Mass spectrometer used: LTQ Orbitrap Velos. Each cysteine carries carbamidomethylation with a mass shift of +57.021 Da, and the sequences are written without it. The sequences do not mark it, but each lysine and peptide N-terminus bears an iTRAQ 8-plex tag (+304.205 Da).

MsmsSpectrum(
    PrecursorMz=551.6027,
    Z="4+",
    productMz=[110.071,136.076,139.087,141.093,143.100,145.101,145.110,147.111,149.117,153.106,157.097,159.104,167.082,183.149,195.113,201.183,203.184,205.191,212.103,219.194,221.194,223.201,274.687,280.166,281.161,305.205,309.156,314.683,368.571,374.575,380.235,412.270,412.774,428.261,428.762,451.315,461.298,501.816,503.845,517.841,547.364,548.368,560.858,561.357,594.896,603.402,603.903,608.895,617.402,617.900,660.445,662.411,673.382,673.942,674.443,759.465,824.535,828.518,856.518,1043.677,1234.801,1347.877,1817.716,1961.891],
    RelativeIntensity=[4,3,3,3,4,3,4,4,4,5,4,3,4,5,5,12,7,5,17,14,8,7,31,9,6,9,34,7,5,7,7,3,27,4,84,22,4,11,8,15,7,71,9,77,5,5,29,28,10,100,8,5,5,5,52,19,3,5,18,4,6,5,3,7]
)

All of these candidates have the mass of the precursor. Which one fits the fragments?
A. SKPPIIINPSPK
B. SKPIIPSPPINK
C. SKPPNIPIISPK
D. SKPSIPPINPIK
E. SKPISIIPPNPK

Selected: E, SKPISIIPPNPK. Matching b and y ions: 7 for A, 5 for B, 7 for C, 5 for D and 18 for E.

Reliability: 99%
Ions assigned:
- int(PP), 195.113
- int(PN), 212.103
- y2++, 274.687
- int(PPN), 309.156
- y4++, 380.235
- b2++, 412.774
- y5++, 428.762
- y1, 451.315
- b3++, 461.298
- b4++, 517.841
- y2, 548.368
- b5++, 561.357
- b6-H2O++, 608.895
- b6++, 617.900
- y3, 662.411
- b7++, 674.443
- y4, 759.465
- b2, 824.535
- b10++, 828.518
- y5, 856.518
- b6, 1234.801
- b7, 1347.877